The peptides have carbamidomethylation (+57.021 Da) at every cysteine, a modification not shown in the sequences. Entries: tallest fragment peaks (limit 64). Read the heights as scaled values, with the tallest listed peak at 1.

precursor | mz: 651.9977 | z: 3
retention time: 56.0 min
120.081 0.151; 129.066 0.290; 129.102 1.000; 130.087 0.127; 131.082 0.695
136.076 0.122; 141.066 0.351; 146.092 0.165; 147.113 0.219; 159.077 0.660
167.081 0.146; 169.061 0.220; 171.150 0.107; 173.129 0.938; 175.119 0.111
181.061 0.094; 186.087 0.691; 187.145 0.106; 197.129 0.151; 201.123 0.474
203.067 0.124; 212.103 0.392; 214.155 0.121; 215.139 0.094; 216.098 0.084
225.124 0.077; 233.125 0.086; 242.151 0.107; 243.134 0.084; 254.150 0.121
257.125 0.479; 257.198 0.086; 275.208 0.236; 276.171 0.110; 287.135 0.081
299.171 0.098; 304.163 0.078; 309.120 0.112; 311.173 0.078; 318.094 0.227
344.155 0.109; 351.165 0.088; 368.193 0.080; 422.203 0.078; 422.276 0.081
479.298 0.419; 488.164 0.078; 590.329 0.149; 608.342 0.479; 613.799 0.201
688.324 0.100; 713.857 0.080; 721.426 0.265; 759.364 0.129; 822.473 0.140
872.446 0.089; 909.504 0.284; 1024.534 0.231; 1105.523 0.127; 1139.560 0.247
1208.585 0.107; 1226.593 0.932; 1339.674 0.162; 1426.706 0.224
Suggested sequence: ASAGQLSISDDSTIEGFKK
How sure: very high, 99%
Other possibilities: -
PTMs: none
Calculated mass: 1952.9691 Da
Precursor error: +1.1 ppm
Matched intensity: 85%
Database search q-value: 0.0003
From protein: Oxidoreductase, FAD/FMN-binding (TDE_0868, Q73PD1)
Stretches of unproven order: A1-S2, A3-G4, Q5-L6
Fragment assignments:
120.081 0.151 (imm. F); 129.066 0.290 (int. AG); 129.102 1.000 (y1-H2O); 130.087 0.127 (y1-NH3); 131.082 0.695 (a2)
136.076 0.122 (?); 141.066 0.351 (b2-H2O); 146.092 0.165 (?); 147.113 0.219 (y1); 159.077 0.660 (b2)
167.081 0.146 (?); 169.061 0.220 (?); 171.150 0.107 (?); 173.129 0.938 (int. LS-CO); 175.119 0.111 (?)
181.061 0.094 (?); 186.087 0.691 (int. GQ); 187.145 0.106 (int. TI-CO); 197.129 0.151 (int. TI-H2O); 201.123 0.474 (int. LS)
203.067 0.124 (int. SD); 212.103 0.392 (b3-H2O); 214.155 0.121 (int. QL-CO); 215.139 0.094 (int. TI); 216.098 0.084 (int. SAG)
225.124 0.077 (int. IE-H2O); 233.125 0.086 (?); 242.151 0.107 (int. QL); 243.134 0.084 (int. IE); 254.150 0.121 (?)
257.125 0.479 (int. AGQ); 257.198 0.086 (y2-H2O); 275.208 0.236 (y2); 276.171 0.110 (int. FK); 287.135 0.081 (b4)
299.171 0.098 (int. GQL); 304.163 0.078 (?); 309.120 0.112 (?); 311.173 0.078 (?); 318.094 0.227 (int. SDD)
344.155 0.109 (int. SAGQ); 351.165 0.088 (?); 368.193 0.080 (?); 422.203 0.078 (?); 422.276 0.081 (y3)
479.298 0.419 (y4); 488.164 0.078 (?); 590.329 0.149 (y5-H2O); 608.342 0.479 (y5); 613.799 0.201 (y11++)
688.324 0.100 (?); 713.857 0.080 (y13++); 721.426 0.265 (y6); 759.364 0.129 (?); 822.473 0.140 (y7)
872.446 0.089 (?); 909.504 0.284 (y8); 1024.534 0.231 (y9); 1105.523 0.127 (?); 1139.560 0.247 (y10)
1208.585 0.107 (y11-H2O); 1226.593 0.932 (y11); 1339.674 0.162 (y12); 1426.706 0.224 (y13)

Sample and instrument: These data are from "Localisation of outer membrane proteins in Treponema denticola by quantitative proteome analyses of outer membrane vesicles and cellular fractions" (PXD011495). The material is from Treponema denticola ATCC 35405. Conditions of this sample: strain: ATCC 35405. Proteolytic enzyme: trypsin. Peptides were fragmented with HCD and the spectra were recorded on Q Exactive.